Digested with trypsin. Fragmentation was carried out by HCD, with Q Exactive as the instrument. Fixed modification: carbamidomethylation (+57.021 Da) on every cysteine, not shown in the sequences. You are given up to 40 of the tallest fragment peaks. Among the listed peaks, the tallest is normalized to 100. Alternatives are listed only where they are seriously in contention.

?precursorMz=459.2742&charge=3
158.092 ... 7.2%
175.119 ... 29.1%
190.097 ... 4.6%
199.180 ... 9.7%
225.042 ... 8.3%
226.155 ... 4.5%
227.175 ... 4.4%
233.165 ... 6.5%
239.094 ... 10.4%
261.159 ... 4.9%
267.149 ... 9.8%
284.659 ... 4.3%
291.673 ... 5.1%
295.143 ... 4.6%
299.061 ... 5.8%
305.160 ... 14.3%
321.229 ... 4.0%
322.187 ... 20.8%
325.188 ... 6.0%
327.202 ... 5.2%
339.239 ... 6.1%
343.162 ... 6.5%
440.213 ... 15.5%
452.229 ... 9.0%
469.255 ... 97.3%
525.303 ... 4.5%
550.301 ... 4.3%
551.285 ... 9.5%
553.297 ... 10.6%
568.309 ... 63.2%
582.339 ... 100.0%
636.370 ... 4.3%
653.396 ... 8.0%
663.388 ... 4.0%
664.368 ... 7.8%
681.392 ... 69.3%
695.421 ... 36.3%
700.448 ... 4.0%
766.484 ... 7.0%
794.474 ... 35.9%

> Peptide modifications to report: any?
No, none.

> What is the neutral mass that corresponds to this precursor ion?
Using (m/z − 1.00728) × 3, the mass is 1374.801 Da.

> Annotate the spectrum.
y1 +R (175.119); y2 +F (322.187); y3 +F (469.255); y4 +I (582.339); y4(2+) (291.673); y5 +L (695.421); b2 +KP (226.155); b3 +L (339.239); b5 +ND (568.309); b5(2+) (284.659); b6 +L (681.392); b7 +L (794.474); y1-NH3 (158.092); y2-NH3 (305.160); y3-NH3 (452.229); b3-H2O (321.229); b5-H2O (550.301); b5-NH3 (551.285); b6-H2O (663.388); b6-NH3 (664.368); a6 (653.396); a7 (766.484); int LL-CO (199.180); int LL (227.175); int IF-CO (233.165); int IF (261.159); int FF-CO (267.149); int FF (295.143); int PLN (325.188); int LND (343.162); int PLND (440.213); int PLNDL (553.297)

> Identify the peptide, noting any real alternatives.
KPLNDLLIFFR (confident, 99%)

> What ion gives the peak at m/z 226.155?
mz=226.155; ion=b2; description=the first 2 residues (KP), charge 1+